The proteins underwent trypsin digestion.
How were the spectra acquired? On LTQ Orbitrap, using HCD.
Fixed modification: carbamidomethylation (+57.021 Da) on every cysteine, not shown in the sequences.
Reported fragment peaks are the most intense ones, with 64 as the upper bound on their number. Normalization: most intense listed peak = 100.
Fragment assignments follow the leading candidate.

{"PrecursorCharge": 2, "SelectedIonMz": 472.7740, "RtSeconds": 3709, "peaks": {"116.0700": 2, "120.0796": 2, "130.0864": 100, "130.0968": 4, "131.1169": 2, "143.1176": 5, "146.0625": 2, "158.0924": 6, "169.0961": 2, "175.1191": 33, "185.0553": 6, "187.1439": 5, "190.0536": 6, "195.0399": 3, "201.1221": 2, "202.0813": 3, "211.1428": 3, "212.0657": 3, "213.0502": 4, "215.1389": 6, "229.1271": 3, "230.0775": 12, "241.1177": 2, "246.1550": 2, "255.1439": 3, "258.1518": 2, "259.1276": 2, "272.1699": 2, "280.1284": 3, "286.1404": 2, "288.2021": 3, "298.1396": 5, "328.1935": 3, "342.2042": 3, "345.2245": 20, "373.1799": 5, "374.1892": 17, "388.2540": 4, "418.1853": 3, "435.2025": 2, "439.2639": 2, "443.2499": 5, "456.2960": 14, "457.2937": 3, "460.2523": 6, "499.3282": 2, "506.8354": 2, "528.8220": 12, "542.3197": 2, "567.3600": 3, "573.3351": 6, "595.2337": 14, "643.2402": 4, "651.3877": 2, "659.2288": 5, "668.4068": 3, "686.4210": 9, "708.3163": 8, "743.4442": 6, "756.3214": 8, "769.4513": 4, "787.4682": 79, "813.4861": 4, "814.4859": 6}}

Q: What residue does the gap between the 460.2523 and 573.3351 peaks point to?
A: Spacing 113.0828 -> leucine or isoleucine (L/I), residue mass 113.0841.

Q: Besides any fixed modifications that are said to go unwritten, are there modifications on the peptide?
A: Yes, this peptide carries dimethylation on the N-terminus.

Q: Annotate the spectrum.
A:
175.1191  y1
246.1550  y2
345.2245  y3
460.2523  y4
573.3351  y5
686.4210  y6
787.4682  y7
259.1276  b2
158.0924  y1-NH3
229.1271  y2-NH3
668.4068  y6-H2O
769.4513  y7-H2O
241.1177  b2-H2O
130.0864  a1
187.1439  TL-CO internal
215.1389  TL internal
286.1404  DVA internal
342.2042  LID internal
443.2499  TLID internal

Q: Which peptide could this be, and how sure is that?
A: (+28.03)-ETLIDVAR
Match confidence: strong, 90%

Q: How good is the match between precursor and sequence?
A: The calculated m/z equals 472.7742; accordingly, the error equals -0.4 ppm.

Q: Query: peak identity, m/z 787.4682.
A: Peak m/z 787.4682 -> y7: the last 7 residues (TLIDVAR), charge 1+.